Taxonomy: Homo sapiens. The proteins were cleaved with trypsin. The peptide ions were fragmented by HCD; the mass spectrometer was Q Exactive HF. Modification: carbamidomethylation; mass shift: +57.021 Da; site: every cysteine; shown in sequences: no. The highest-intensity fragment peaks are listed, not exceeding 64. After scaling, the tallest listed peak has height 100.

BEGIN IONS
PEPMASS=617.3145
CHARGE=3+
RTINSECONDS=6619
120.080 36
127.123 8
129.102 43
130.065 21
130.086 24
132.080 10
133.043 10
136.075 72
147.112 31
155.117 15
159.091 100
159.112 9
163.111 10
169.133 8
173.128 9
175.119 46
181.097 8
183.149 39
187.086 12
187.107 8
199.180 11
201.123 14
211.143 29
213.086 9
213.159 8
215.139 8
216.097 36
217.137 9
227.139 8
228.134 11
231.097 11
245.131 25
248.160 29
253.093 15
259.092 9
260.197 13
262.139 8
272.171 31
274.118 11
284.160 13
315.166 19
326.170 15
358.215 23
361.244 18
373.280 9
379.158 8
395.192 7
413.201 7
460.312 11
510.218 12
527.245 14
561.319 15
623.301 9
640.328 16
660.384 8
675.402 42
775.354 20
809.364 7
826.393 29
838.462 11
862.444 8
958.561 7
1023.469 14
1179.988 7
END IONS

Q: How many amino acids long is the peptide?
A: 15 residues in total.

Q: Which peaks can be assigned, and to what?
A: 127.123 [a1]; 129.102 [y1-H2O]; 130.086 [y1-NH3]; 136.075 [imm Y]; 147.112 [y1]; 155.117 [b1]; 159.091 [imm W]; 213.159 [internal VI]; 215.139 [internal IT]; 216.097 [internal SQ]; 228.134 [internal NL]; 231.097 [internal EE-CO]; 248.160 [y2]; 259.092 [internal EE]; 284.160 [b2]; 315.166 [internal SQV]; 361.244 [y3]; 379.158 [internal YSQ]; 395.192 [b3-H2O]; 413.201 [b3]; 460.312 [y4]; 510.218 [b4-NH3]; 527.245 [b4]; 623.301 [b5-NH3]; 640.328 [b5]; 675.402 [y6]; 809.364 [b7-NH3]; 826.393 [b7]; 838.462 [y7]

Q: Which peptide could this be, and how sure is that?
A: (+26.02)-KEENLADWYSQVITK [fairly high, 85%]

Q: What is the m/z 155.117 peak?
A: m/z 155.117 is b1: the first residue (K), charge 1+.

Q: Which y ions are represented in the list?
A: y1, y2, y3, y4, y6 and y7.